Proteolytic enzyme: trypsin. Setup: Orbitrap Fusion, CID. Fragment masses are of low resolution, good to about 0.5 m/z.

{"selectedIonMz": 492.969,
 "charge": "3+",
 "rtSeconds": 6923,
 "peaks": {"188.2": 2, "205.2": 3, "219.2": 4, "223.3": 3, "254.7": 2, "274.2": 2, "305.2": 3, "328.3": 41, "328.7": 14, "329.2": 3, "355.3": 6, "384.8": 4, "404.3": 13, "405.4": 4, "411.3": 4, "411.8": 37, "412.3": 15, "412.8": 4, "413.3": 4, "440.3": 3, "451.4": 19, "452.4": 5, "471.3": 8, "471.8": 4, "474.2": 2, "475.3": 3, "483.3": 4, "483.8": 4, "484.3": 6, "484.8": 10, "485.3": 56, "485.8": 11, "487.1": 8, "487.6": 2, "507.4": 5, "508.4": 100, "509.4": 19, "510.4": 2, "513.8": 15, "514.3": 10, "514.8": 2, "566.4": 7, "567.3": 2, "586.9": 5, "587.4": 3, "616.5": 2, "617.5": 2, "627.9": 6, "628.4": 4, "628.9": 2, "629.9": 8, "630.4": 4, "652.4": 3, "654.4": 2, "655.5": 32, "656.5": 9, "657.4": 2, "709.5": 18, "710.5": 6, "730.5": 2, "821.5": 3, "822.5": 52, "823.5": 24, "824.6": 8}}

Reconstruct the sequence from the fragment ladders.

The precursor is at m/z 492.969, its charge is 3+, and its neutral mass is 1475.885 Da.

Reading the y ions from the C-terminus, with water plus a proton (19.018) as the start:
y1 451.4: +432.4 = K(+304.21)
y2 508.4: +57.0 = G
y3 655.5: +147.1 = F
From the final y ion to the full peptide (MH+): 821.4 = residues not identified by this step

Take a proton (1.007) as the start and read the b series from the N-terminus:
b1 404.3: +403.3 = V with the terminal +304.21
b3 652.4: +248.1 = perhaps F + T, or M(+15.99) + T (order unknown)
b4 709.5: +57.1 = G
b5 822.5: +113.0 = L/I
Subtracting water and the last b ion from MH+: 636.4 = residues not identified by this step

These singly charged ions give only part of the sequence: [+304.2054]-V[gap 248.1]GLFGK[+304.2054]. Mass does not tell L from I, so L stands for either.

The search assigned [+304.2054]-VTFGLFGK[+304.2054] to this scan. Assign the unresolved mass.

Gap 248.1 -> TF (248.116)
Peptide mass: 1475.896 Da (calculated).

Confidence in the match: near certain
Fragment matches: y1 +K[+304.2054] (451.4), y2 +G (508.4), y3 +F (655.5), y3++ (328.3), y4++ +L (384.8), b1 +[+304.2054]-V (404.3), b3 +TF (652.4), b4 +G (709.5), b4++ (355.3), b5 +L (822.5), b5++ (411.8), b6++ +F (485.3), b7++ +G (513.8), b1 13C (405.4), y1 13C (452.4), y2 13C (509.4), y3 13C (656.5), b4 13C (710.5), b5 13C (823.5)